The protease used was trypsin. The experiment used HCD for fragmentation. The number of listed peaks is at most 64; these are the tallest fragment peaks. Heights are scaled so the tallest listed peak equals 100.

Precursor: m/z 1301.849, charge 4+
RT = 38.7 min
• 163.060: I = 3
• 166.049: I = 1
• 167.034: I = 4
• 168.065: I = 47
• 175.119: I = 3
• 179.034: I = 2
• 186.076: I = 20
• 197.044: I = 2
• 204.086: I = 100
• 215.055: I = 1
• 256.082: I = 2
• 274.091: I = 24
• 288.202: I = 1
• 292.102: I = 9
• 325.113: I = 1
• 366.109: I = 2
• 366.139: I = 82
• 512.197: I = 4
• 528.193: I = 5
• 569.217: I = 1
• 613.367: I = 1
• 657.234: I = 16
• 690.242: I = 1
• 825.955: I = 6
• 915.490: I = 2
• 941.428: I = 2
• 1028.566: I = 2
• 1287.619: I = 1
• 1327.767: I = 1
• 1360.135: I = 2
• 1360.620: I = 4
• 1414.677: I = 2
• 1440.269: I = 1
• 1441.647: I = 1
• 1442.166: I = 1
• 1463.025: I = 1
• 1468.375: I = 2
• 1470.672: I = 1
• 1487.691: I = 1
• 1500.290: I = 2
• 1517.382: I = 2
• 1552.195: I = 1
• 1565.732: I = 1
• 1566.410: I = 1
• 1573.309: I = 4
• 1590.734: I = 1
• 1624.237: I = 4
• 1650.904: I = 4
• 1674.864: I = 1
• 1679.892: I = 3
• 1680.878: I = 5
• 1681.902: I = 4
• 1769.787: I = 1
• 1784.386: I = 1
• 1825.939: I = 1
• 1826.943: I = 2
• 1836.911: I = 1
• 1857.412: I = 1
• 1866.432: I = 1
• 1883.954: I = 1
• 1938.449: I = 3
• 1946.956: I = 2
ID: no peptide assigned
Neutral mass: 5203.367 Da